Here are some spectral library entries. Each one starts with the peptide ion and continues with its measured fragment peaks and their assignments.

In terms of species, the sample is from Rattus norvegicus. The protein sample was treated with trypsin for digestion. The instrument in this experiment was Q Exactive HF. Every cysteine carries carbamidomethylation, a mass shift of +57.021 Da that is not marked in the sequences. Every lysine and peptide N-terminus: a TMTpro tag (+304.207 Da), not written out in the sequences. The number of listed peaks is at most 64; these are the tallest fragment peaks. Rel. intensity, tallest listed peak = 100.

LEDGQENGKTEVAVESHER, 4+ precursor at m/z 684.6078
110.071 22 immonium H
172.072 9 int NG
175.119 18 y1
186.087 7 int GQ
230.170 9
231.097 8 int TE
283.104 12
301.114 8 int DGQ
305.214 26 whole tag
323.225 13
388.288 31
390.304 6 a1
418.298 55 b1
441.220 6 y3
451.320 10
466.241 7
490.330 9 int GK
528.252 35 y4
537.278 12
547.341 61 b2
573.368 7
598.388 8
604.374 9 int NGK
639.285 7 y5-H2O
657.295 53 y5
662.368 80 b3
719.388 54 b4
735.448 6
736.417 16
756.363 58 y6
799.427 9
819.450 9 a5
827.400 100 y7
829.438 8 b5-H2O
832.500 41
834.463 7
847.447 57 b5
903.536 7
926.469 63 y8
976.490 27 b6
1055.511 27 y9
1130.531 7 b8-NH3
1147.554 16 b8
1156.559 36 y10
1207.633 9 b17-H2O++
1211.647 10
1485.749 14
1562.830 13 b9-NH3
1579.853 19 b9
1588.860 15 y11
1599.790 15
1627.867 6 y12-H2O
1645.882 50 y12
1729.835 7
1741.903 10 y13-H2O
1759.925 53 y13
1774.907 6
1792.919 10 b11-NH3
1809.947 24 b11
1870.948 19 y14-H2O
1888.970 40 y14
1909.016 8 b12
1980.060 8 b13
2735.529 32
Confidence: 99%

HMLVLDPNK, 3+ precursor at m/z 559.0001
110.071 6 immonium H
115.087 1
120.081 2
136.076 1
167.082 2
175.119 1
184.108 2 int PN-CO
185.092 3 int DP-CO
185.165 5 int LV-CO
207.643 4
212.103 3 int PN
213.087 2 int DP
213.160 3 int LV
217.137 2 int ML-CO
221.640 14 b1++
230.170 4
232.177 1
233.180 3
245.132 2 int ML
248.194 1
251.204 1
286.659 2
305.214 11 whole tag
323.224 3
328.187 2 int VLD
343.200 2
348.221 1
348.256 4
388.288 9
414.279 7 a1
433.253 2
441.270 4 int LVLD
442.273 70 b1
450.318 1
451.320 26 y1
461.304 1
501.277 1
545.319 11 a2
548.337 5 y2-NH3
564.360 1
565.363 31 y2
572.311 2
573.314 100 b2
575.349 1
576.330 2
580.363 1
644.406 1 y3-H2O
645.389 8 y3-NH3
658.403 28 a3
661.414 3
662.416 82 y3
685.394 1
686.398 78 b3
742.406 2
753.301 1
757.472 11 a4
759.433 2 y4-H2O
760.415 2 y4-NH3
777.442 13 y4
785.466 25 b4
787.424 1
890.526 5 y5
898.550 3 b5
1013.577 11 b6
Confidence: 99%

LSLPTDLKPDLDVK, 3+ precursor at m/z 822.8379
110.071 3
120.081 2
175.119 2
230.170 3
233.180 3
305.214 4 whole tag
323.225 4
388.288 2
390.304 1 a1
418.298 6 b1
451.320 5 y1
468.278 1
505.331 5 b2
539.315 2
550.389 6 y2
590.420 2 a3
600.404 2 b3-H2O
618.415 8 b3
665.416 2 y3
686.384 5
778.500 6 y4
799.468 3
829.493 1
856.489 6
859.520 3 int PTDLK
931.543 7 b6
989.577 1
990.579 19 y6
1044.627 2 b7
1061.653 1
1292.611 1
1315.792 3
1319.802 2
1374.829 1
1422.882 3 y7
1448.935 3 a8
1476.929 22 b8
1484.878 1
1535.966 8 y8
1606.733 3
1687.963 2
1688.006 7
1691.971 2
1719.818 3
1848.090 13
1857.879 4
1916.117 7
1961.176 2
1988.922 1
2015.186 2
2048.208 4
2089.968 1
2161.294 2
2234.330 2
2236.338 2
2287.348 3
2291.362 3
2305.363 28
2308.373 30
2334.360 2
2429.153 2
2447.488 3
2465.498 100
2486.163 2
Confidence: 99%

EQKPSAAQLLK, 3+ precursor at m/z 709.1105
230.170 10
232.177 3
233.180 7
305.214 8 whole tag
388.288 6
434.257 9 b1
451.320 23 y1
562.316 6 b2
564.404 19 y2
579.342 3
677.488 13 y3
788.521 3 y4-NH3
805.546 8 y4
833.482 4
834.482 11
837.491 4
839.497 4
876.584 9 y5
966.623 8 a3
971.569 3
975.586 4
994.618 24 b3
1034.653 2 y7
1088.603 2
1092.615 4
1131.708 29 y8
1160.636 3
1163.652 4
1178.702 7 b5
1221.745 6 a6
1249.740 14 b6
1287.699 5
1291.703 5
1292.782 2 a7
1320.778 19 b7
1337.806 3
1400.778 3
1404.779 3
1420.842 6 a8
1448.835 35 b8
1514.870 5
1517.883 6
1533.924 4 a9
1561.919 22 b9
1565.011 2
1674.997 14 b10
1692.067 5 y10
1732.007 5
1739.025 5
1786.021 5
1794.044 6
1804.042 30
1809.063 11
1812.067 23
1821.107 8
1893.136 4
1896.146 8
1947.157 11
1951.167 9
1964.178 76
1968.190 100
1994.186 5
2107.293 7
2125.318 95 p
Confidence: 99%

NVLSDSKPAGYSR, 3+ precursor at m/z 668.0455
110.071 8
136.076 2 immonium Y
175.119 7 y1
230.170 8
232.177 3
233.180 5
305.214 8 whole tag
323.225 11
348.257 2
388.289 4
419.257 7 b1
442.273 2
451.320 9
482.237 3 y4
490.330 2 a2
518.326 7 b2
538.352 2
555.288 2
564.404 2
631.411 4 b3
633.299 3 y6-NH3
650.326 17 y6
666.410 2
833.470 13 b5
1009.523 9
1012.535 12
1022.526 2
1039.527 2
1082.626 2 y7
1120.716 3
1169.660 28 y8
1175.712 5
1179.722 6
1192.667 5
1211.584 2
1221.681 8
1284.688 4 y9
1327.678 3
1335.842 15
1352.802 11 b7
1371.717 11 y10
1421.762 3
1484.804 9 y11
1577.914 2 b10
1583.869 5 y12
1610.822 2
1615.834 3
1663.826 7
1668.844 4
1671.859 3
1681.849 35
1687.869 32
1697.912 4
1709.849 7
1713.864 5
1718.875 3
1771.953 8
1823.961 11
1826.973 14
1841.984 84
1844.994 84
1870.986 10
1984.104 6
2002.121 100 p
Confidence: 99%